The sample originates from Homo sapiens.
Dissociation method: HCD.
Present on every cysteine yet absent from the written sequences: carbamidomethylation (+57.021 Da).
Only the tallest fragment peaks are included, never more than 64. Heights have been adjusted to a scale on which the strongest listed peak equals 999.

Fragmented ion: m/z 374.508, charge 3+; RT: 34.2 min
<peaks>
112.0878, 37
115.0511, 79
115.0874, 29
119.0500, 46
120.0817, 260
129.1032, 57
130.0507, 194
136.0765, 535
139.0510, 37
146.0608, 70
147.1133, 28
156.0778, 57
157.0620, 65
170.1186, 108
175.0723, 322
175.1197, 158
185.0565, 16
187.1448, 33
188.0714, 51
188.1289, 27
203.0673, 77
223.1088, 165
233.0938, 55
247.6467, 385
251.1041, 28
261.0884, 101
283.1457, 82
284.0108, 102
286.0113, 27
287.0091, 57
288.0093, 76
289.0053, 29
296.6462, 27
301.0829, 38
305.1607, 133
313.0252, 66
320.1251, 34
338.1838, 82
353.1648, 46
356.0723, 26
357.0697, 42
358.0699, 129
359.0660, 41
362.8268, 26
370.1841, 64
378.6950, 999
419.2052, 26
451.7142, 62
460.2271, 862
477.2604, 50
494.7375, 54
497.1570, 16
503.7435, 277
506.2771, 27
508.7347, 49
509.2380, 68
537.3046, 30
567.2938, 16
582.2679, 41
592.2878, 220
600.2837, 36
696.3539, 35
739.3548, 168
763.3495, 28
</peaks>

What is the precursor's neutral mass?
Multiplying (m/z − 1.00728) by 3 gives a neutral mass of 1120.502 Da.

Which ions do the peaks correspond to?
y1 +R 175.1197, y2 +Y 338.1838, y3^2 +R 247.6467, y4^2 +D 305.1607, y5^2 +F 378.6950, y6^2 +Y 460.2271, y7^2 +S 503.7435, b2 +DS 203.0673, y3-NH3 477.2604, y4-NH3 592.2878, y4-NH3^2 296.6462, y5-NH3 739.3548, y5-NH3^2 370.1841, y6-NH3^2 451.7142, y7-H2O^2 494.7375, b2-H2O 185.0565, a2 175.0723, int(SY-CO) 223.1088, int(SY-H2O) 233.0938, int(SY) 251.1041, int(FDR) 419.2052, int(YFDR) 582.2679, immonium R-NH3 112.0878, immonium F 120.0817, immonium Y 136.0765

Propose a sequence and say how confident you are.
#1 DSYFDRYR, probability 99%